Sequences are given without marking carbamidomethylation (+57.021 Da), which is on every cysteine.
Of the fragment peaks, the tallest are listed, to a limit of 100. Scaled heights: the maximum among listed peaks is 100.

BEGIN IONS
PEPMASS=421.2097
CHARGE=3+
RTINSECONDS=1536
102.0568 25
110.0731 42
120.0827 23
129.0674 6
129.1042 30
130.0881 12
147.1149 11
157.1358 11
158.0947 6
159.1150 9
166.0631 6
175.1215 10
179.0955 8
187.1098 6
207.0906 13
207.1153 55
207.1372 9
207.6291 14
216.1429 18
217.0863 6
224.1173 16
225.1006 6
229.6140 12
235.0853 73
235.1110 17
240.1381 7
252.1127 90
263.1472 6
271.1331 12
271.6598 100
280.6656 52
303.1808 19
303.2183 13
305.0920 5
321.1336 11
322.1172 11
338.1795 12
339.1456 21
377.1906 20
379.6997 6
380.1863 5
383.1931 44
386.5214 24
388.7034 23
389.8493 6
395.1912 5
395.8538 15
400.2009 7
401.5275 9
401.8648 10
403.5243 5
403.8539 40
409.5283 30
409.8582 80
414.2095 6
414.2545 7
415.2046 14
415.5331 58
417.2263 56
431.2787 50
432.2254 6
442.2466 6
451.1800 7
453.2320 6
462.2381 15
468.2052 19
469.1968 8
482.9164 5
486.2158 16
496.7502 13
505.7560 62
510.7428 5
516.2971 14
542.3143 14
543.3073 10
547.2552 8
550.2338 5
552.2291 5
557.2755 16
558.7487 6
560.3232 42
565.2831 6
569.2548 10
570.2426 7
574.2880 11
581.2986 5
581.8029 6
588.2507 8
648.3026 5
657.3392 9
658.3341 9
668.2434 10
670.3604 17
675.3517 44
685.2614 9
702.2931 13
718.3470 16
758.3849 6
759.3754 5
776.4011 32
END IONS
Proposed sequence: NHSFTDEQRK
Match probability: 99%
PTMs: none
Elemental formula: C52H80N18O19
Theoretical neutral mass: 1260.5847 Da
Precursor error: +17.9 ppm
Cleavages seen: 9 of 9
Source protein: Coproporphyrin III ferrochelatase (hemH, A0A2X0R689)
Residues: 164-173
Species: Brochothrix thermosphacta
Measured neutral mass: 1260.607 Da
Cleavage: one end was not made by the enzyme
Identified fragments: [(271.6598, "y4-H2O++"), (252.1127, "b2"), (235.0853, "b2-NH3"), (505.7560, "y8++"), (415.5331, "prec-NH3+++"), (207.1153, "int(SF-CO)"), (280.6656, "y4++"), (431.2787, "y3"), (383.1931, "y9+++"), (675.3517, "y5"), (560.3232, "y4"), (110.0731, "imm H"), (776.4011, "y6"), (129.1042, "y1-H2O"), (102.0568, "imm E"), (388.7034, "y6++"), (120.0827, "imm F"), (339.1456, "b3"), (468.2052, "b4-H2O"), (216.1429, "y3++"), (235.1110, "int(SF)"), (224.1173, "a2"), (486.2158, "b4"), (462.2381, "y7++"), (542.3143, "y4-H2O"), (207.6291, "y3-NH3++"), (415.2046, "prec-H2O+++"), (702.2931, "b6"), (303.2183, "y2"), (207.0906, "int(HS-H2O)"), (496.7502, "y8-H2O++"), (338.1795, "y5++"), (130.0881, "y1-NH3"), (321.1336, "b3-H2O"), (574.2880, "y9++"), (322.1172, "b3-NH3"), (147.1149, "y1"), (569.2548, "b5-H2O"), (685.2614, "b6-NH3"), (657.3392, "y5-H2O"), (570.2426, "b5-NH3"), (414.2545, "y3-NH3"), (565.2831, "y9-H2O++"), (225.1006, "int(HS)"), (217.0863, "int(TD)"), (379.6997, "y6-H2O++"), (453.2320, "y7-H2O++"), (758.3849, "y6-H2O"), (380.1863, "y6-NH3++"), (759.3754, "y6-NH3")]

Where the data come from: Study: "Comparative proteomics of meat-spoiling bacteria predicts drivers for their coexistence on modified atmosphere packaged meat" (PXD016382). Recorded for this sample: material: bacterial cells; medium: meat simulation medium; time: exponential growth phase. Digestion: trypsin. The peptide ions were fragmented by HCD; the mass spectrometer was Q Exactive HF-X.